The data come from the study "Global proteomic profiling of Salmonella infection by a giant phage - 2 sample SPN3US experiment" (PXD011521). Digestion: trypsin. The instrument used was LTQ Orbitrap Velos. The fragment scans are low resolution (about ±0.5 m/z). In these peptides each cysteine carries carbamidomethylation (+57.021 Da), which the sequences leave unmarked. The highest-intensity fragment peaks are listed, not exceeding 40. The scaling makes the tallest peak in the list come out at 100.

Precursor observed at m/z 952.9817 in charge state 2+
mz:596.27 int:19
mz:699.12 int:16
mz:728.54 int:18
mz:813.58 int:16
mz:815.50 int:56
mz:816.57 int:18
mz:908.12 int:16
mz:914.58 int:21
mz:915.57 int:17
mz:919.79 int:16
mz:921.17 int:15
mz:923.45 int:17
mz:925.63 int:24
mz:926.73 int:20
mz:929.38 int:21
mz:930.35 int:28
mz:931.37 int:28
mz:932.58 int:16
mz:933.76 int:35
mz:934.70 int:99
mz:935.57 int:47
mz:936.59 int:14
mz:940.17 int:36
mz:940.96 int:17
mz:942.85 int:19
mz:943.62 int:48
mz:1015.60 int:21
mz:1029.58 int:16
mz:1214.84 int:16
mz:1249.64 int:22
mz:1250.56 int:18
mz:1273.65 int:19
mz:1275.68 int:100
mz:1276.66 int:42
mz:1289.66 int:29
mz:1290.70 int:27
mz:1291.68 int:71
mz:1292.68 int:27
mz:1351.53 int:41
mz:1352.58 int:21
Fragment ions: 728.54 [y(7)], 815.50 [y(8) +S], 914.58 [y(9) +V], 1015.60 [y(10) +T], 1291.68 [y(12) +P(ox)Y], 1273.65 [y(12)-H2O], 596.27 [b(5)-H2O], 943.62 [precursor-H2O++], 816.57 [y(8) iso1], 1292.68 [y(12) iso1]
Ranking:
- YDFSTP(ox)YTVSGIQALVK, probability 0.40
Neutral mass: 1903.949 Da